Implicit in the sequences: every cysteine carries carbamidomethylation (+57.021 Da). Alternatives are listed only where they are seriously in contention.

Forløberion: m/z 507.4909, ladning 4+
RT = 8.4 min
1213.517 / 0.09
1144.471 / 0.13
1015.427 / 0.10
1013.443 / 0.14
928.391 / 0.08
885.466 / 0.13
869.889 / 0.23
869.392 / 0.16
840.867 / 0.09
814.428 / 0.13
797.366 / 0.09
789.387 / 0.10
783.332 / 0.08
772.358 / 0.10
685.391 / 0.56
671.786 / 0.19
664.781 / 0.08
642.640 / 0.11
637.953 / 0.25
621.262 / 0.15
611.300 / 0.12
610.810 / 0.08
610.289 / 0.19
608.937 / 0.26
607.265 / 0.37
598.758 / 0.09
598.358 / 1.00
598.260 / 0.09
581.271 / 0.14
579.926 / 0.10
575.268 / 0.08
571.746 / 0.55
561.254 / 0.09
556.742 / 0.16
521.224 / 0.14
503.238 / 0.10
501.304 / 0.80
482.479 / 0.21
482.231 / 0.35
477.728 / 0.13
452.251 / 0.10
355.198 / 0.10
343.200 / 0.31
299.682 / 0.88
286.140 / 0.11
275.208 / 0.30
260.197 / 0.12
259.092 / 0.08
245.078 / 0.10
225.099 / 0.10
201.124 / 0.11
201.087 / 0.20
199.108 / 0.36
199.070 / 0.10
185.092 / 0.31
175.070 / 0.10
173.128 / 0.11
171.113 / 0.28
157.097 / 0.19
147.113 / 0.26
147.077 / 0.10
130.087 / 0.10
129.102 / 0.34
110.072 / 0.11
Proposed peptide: TPSPKEEDEEAESPPEKK, 99%
Mods: none
Calculated monoisotopic mass: 2025.9379 Da
Error: -1.7 ppm
Intensity explained: 72%
Bonds covered: 11 of 17
Protein: Nuclear ubiquitous casein and cyclin-dependent kinase substrate 1 (Nucks1, Q80XU3)
Position in protein: 202-219
Species: Mus musculus
Peak annotations:
| m/z | ion |
|---|---|
| 147.113 | y1 |
| 275.208 | y2 |
| 501.304 | y4 |
| 598.358 | y5 |
| 299.682 | y5++ |
| 685.391 | y6 |
| 343.200 | y6++ |
| 814.428 | y7 |
| 885.466 | y8 |
| 581.271 | y15+++ |
| 610.289 | y16+++ |
| 642.640 | y17+++ |
| 482.231 | y17++++ |
| 199.108 | b2 |
| 286.140 | b3 |
| 1013.443 | b9 |
| 571.746 | b10++ |
| 1213.517 | b11 |
| 607.265 | b11++ |
| 671.786 | b12++ |
| 129.102 | y1-H2O |
| 130.087 | y1-NH3 |
| 598.260 | b11-H2O++ |
| 598.758 | b11-NH3++ |
| 171.113 | a2 |
| 503.238 | p-NH3++++ |
| 157.097 | int. PS-CO |
| 185.092 | int. PS |
| 201.087 | int. EA |
| 245.078 | int. ED |
| 259.092 | int. EE |
| 355.198 | int. PKE |
| 452.251 | int. PPEK |
| 482.479 | y17++++ M+1 |

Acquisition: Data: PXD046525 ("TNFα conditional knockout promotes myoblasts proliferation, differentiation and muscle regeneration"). Biological source: Mus musculus. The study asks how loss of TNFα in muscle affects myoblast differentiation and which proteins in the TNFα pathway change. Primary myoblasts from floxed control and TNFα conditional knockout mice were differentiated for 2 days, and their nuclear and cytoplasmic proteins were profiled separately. The sample: material: primary myoblasts; genotype: floxed control (Tnf flox); time: 2 days differentiation; extract: cytoplasmic protein fraction. The digestion used trypsin. Spectra were recorded on Orbitrap Exploris 480 using HCD fragmentation.